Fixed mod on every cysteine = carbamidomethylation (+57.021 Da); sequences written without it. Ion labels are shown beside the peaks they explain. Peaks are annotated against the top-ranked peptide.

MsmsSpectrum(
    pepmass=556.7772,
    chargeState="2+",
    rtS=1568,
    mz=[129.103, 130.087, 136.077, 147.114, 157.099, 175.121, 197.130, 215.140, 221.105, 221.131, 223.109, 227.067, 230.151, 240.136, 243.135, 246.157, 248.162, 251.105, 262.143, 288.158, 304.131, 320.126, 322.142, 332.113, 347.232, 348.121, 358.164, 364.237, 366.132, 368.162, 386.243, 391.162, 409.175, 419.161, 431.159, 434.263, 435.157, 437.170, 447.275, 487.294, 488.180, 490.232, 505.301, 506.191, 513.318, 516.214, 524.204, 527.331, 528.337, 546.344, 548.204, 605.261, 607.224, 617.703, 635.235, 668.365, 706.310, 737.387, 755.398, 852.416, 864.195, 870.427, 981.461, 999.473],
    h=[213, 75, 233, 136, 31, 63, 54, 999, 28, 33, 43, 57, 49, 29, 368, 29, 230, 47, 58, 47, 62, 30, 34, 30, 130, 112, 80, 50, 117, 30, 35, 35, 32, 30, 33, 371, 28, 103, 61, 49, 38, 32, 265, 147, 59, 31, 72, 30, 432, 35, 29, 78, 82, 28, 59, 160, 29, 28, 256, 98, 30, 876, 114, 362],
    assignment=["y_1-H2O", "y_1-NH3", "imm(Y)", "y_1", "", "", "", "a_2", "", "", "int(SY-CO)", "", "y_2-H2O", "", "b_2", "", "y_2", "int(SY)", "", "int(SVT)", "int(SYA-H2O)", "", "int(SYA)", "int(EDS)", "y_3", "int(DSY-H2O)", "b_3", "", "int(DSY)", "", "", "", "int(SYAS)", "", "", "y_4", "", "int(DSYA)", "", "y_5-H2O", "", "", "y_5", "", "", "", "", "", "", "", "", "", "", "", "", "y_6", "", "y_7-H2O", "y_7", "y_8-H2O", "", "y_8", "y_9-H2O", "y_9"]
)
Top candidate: LEDSYASVTK [very high]
PTMs: none
Formula: C48H77N11O19
Calculated mass: 1111.5397 Da
Precursor error: +0.1 ppm
Bonds covered: 9 of 9
Protein match: CTP synthase (LOC113507725, A0A7E5X1B5)
Position in protein: 314-323
Taxon: Trichoplusia ni
Neutral mass: 1111.540 Da
Residues the ladder does not order: none

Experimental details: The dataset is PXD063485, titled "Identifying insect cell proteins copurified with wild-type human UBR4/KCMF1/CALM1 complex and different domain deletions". The sample comes from Trichoplusia ni. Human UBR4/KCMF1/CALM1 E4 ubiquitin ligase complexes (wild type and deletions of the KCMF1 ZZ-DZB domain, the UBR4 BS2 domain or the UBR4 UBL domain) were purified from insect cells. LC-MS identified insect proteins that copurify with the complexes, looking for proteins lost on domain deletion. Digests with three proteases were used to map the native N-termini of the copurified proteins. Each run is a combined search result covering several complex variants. Protease: trypsin. Fragment spectra were generated by HCD and measured on Orbitrap Exploris 480.